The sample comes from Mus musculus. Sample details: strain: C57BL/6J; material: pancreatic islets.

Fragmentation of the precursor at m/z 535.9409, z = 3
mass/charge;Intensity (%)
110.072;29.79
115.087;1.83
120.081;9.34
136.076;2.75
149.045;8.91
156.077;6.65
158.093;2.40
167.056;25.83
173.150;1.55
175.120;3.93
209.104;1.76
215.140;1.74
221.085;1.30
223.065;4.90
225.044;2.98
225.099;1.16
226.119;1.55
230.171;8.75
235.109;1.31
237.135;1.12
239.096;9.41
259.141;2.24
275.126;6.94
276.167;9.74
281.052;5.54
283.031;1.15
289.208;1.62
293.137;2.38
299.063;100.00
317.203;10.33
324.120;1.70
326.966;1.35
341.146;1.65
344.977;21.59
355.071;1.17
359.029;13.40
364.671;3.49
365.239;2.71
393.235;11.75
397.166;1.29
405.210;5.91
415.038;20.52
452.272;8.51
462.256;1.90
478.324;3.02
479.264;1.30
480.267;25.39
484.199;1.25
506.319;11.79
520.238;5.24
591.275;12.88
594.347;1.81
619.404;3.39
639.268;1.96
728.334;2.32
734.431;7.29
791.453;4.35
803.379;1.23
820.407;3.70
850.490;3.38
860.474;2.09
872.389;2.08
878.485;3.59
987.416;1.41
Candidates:
1. (+229.16)-YIIN(+0.98)GSHAN(+0.98)ETR | almost certain, 99%
PTMs: a TMT 6/10/11-plex tag on the N-terminus, deamidation on N4 and deamidation on N9
Share of listed intensity explained: 31%
Bond coverage: 11 of 11
Protein match: Embigin (Emb, P21995)
Taxon: Mus musculus
Order taken from the database: none
Assignments:
- 175.120: y1 +R
- 276.167: y2 +T
- 405.210: y3 +E
- 520.238: y4 +N(+0.98)
- 591.275: y5 +A
- 728.334: y6 +H
- 364.671: y6^2+
- 872.389: y8 +GS
- 987.416: y9 +N(+0.98)
- 393.235: b1 +(+229.16)-Y
- 506.319: b2 +I
- 619.404: b3 +I
- 734.431: b4 +N(+0.98)
- 791.453: b5 +G
- 878.485: b6 +S
- 158.093: y1-NH3
- 259.141: y2-NH3
- 860.474: b6-H2O
- 365.239: a1
- 478.324: a2
- 850.490: a6
- 110.072: imm(H)
- 136.076: imm(Y)
- 230.171: cleaved tag